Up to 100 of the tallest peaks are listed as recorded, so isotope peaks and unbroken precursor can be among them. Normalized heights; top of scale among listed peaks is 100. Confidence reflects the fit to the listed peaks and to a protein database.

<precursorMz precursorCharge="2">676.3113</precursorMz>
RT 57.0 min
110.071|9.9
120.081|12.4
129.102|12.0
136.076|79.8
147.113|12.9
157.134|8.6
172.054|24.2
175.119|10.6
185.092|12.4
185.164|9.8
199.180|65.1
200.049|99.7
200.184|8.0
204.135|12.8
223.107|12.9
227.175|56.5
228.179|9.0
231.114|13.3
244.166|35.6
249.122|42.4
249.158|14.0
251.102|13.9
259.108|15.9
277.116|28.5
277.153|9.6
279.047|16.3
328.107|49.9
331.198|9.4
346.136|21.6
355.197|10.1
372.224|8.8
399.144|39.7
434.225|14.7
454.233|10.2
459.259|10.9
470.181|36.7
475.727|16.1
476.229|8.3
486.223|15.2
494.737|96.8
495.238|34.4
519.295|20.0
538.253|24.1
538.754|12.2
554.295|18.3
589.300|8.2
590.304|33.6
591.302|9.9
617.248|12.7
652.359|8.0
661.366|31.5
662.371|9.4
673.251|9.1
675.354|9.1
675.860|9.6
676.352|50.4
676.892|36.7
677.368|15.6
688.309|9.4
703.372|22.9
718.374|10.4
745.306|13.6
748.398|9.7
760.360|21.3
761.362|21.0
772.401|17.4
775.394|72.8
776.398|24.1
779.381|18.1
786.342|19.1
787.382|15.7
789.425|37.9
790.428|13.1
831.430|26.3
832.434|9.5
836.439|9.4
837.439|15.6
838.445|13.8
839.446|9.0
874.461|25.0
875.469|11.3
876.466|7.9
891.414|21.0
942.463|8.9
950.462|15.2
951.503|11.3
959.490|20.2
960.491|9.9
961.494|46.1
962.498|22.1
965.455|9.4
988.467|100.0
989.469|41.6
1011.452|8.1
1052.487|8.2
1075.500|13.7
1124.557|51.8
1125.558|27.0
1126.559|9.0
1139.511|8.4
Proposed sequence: DPSSWSNQFQR
Confidence: fairly confident
Elemental formula: C58H82N18O20
Mass error: +9.4 ppm
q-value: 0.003
From protein: Partitioning defective 3 homolog (Pard3, Q9Z340)
Position in protein: 205-215
Organism: Rattus norvegicus
Fragment ions:
mz,ion
175.119,y1
779.381,y6
965.455,y7
1052.487,y8
1139.511,y9
185.092,a2
120.081,immonium F

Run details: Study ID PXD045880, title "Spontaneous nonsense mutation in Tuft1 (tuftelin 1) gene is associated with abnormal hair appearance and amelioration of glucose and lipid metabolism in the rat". This sample is of Rattus norvegicus origin. Sample details: strain: BXH6 recombinant inbred; material: liver; genotype: wild type. Protein digestion was performed with trypsin. Instrument and fragmentation method: Orbitrap Exploris 480, HCD.